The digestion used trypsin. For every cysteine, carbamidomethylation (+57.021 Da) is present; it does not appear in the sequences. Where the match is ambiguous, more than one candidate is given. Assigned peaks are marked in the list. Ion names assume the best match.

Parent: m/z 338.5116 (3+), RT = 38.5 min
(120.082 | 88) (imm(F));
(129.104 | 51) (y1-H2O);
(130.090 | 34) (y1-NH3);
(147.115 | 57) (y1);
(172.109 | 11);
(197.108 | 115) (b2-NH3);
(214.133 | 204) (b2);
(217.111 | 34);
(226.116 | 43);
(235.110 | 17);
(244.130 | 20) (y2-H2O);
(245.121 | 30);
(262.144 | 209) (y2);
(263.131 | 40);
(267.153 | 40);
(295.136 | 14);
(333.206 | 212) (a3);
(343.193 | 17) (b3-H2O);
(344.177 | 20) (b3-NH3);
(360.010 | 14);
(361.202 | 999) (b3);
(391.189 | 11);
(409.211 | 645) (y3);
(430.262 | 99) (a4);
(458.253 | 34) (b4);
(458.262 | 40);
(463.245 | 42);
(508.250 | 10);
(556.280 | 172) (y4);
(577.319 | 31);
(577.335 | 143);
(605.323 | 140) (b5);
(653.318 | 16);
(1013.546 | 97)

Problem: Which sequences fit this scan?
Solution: GRFPFFDK
How sure: secure, 99%
Other possibilities: none

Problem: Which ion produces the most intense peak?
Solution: The peak at m/z 361.202 comes from b3, that is, the first 3 residues (GRF), charge 1+.

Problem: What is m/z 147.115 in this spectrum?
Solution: At m/z 147.115: y1, corresponding to the last residue (K), charge 1+.